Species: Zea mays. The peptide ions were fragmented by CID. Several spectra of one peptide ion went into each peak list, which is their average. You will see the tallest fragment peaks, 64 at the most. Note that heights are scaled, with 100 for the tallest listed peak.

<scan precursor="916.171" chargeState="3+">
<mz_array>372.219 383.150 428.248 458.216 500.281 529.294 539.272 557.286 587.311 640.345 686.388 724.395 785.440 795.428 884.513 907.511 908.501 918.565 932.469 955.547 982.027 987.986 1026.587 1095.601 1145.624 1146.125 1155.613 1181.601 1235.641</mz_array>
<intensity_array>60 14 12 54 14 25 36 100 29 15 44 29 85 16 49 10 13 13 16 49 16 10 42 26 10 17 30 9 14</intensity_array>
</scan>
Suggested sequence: ESAAVVPQEAVVVALQEAAVVVSQPQK
P(correct): 0.90
Modifications: none
Molecular formula: C121H204N32O40
Cleavages seen: 11 of 26
Order not shown by the fragments: E1-V5, P7-Q16, P25-K27
Identified fragments:
y3	372.22
y4	500.28
y5	587.31
y6	686.39
y7	785.44
y8	884.51
y9	955.55
y10	1026.59
y11	1155.61
y21²⁺	1095.60
b5	458.22
b6	557.29
b6-H2O	539.27
a6	529.29